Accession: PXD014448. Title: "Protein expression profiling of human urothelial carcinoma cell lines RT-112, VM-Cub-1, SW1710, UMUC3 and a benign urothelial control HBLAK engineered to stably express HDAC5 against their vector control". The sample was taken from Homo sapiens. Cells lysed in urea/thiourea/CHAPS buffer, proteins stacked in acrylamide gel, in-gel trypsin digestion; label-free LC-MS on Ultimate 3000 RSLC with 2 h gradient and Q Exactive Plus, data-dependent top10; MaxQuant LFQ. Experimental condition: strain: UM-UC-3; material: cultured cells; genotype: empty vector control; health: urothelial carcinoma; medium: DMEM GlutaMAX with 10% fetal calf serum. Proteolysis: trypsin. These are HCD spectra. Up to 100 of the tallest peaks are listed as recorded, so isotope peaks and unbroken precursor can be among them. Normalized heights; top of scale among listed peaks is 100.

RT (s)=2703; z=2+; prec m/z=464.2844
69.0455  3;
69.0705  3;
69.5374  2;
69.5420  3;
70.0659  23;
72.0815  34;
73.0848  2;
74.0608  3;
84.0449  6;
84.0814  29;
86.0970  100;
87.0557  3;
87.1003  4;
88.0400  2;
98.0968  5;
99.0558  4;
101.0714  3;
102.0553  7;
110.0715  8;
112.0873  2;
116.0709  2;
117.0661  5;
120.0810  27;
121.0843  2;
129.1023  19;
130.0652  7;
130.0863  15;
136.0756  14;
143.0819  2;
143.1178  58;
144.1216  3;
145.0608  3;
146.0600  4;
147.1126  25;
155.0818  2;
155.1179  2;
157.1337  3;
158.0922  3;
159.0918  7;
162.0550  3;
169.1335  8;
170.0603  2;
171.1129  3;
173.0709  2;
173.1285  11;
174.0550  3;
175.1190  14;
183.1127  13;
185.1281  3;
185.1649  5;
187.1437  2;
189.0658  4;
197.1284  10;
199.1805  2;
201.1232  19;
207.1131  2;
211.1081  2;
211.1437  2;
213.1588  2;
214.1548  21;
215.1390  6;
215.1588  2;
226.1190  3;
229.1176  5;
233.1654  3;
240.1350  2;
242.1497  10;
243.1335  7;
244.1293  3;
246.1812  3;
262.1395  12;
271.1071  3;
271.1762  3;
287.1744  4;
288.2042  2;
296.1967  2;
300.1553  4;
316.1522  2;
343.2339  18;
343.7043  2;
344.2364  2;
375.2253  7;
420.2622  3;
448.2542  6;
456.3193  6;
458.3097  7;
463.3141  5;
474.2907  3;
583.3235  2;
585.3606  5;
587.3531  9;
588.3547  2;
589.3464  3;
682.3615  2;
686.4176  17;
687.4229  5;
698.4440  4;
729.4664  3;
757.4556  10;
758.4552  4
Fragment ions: y1 +K at 147.1126, y2 +V at 246.1812, y3 +P at 343.2339, y4 +L at 456.3193, y5 +E at 585.3606, y6 +I at 698.4440, b2 +EV at 229.1176, y1-H2O at 129.1023, y1-NH3 at 130.0863, b2-H2O at 211.1081, a1 at 102.0553, a2 at 201.1232, P immonium at 70.0659, V immonium at 72.0815, E-H2O immonium at 84.0449, K-NH3 immonium at 84.0814, L/I immonium at 86.0970, V immonium isotope at 73.0848, L/I immonium isotope at 87.1003, y3 isotope at 344.2364
Match: EVIELPVK via the M+1 peak (highly likely, 90%) or VAATIPLDK (less likely, 10%)
More than one peptide fits the precursor and some of the fragments.
Modified residues: none
Monoisotopic mass: 925.5484 Da
Intensity explained: 42%
Backbone bonds with an ion: 6 of 7
Stretches of unproven order: E1-V2